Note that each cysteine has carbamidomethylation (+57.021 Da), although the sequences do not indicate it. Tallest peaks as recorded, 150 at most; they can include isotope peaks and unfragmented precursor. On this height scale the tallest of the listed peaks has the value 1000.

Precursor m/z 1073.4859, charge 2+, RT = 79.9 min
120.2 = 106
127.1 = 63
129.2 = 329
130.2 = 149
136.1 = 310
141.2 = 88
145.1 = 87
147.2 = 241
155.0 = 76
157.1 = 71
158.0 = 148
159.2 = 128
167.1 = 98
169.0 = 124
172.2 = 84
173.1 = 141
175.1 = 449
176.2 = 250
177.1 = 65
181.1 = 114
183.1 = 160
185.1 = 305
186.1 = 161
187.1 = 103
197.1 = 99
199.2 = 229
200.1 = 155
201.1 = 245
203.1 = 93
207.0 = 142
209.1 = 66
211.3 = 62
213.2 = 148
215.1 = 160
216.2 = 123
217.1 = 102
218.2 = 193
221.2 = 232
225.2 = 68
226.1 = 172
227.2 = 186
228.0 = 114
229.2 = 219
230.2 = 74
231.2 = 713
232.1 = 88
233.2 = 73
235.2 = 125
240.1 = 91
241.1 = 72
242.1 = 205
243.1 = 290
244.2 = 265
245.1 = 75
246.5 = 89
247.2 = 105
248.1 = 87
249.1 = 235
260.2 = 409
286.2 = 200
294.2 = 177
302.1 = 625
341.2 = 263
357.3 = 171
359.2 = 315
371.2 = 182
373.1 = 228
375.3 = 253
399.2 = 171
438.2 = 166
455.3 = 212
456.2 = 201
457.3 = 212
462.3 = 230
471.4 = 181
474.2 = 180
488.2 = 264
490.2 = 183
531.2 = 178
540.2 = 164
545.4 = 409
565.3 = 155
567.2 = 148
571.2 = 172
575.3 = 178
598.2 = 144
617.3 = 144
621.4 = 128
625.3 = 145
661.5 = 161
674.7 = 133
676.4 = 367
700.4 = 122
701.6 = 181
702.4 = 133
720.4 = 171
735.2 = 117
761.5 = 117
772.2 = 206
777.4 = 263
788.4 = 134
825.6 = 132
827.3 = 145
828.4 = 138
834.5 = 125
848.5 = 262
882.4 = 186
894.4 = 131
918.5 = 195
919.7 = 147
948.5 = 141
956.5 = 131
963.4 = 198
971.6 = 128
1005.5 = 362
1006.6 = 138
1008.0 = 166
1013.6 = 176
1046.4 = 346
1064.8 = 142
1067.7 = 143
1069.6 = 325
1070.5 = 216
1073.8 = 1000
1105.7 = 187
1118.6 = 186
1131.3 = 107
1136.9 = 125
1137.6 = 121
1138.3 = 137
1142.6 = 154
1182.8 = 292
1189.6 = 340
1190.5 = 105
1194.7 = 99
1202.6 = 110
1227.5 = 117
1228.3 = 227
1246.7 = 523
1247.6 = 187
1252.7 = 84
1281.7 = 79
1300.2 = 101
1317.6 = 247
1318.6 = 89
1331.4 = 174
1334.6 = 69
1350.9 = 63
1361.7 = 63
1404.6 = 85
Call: FTAYDGSSAGPEDATMGLDLK
Probability: 99%
Modifications: none; Chemical formula: C92H140N22O35S; Precursor mass error: +0.0 ppm; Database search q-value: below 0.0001
Peak assignments: 129.2 is y(1)-H2O; 136.1 is immonium Y; 147.2 is y(1); 221.2 is a(2); 231.2 is b(2)-H2O; 249.1 is b(2); 260.2 is y(2); 302.1 is b(3)-H2O; 357.3 is y(3)-H2O; 375.3 is y(3); 455.3 is a(4); 545.4 is y(5); 598.2 is b(5); 676.4 is y(6); 777.4 is y(7); 848.5 is y(8); 882.4 is b(9)-H2O; 963.4 is y(9); 1064.8 is precursor-H2O++; 1189.6 is y(11); 1190.5 is y(11) M+1; 1246.7 is y(12); 1247.6 is y(12) M+1; 1317.6 is y(13); 1318.6 is y(13) M+1; 1404.6 is y(14)

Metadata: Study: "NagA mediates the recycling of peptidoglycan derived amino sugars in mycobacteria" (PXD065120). The sample was obtained from Mycolicibacterium smegmatis. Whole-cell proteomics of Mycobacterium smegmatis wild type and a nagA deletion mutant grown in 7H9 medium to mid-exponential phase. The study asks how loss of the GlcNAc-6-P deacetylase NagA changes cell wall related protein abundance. Sample details: material: whole cells; medium: Middlebrook 7H9; time: mid-exponential phase (OD600 0.8); genotype: wild type. Digested with trypsin. The instrument used was Orbitrap Fusion. Expect fragment mass errors of up to 0.5 m/z.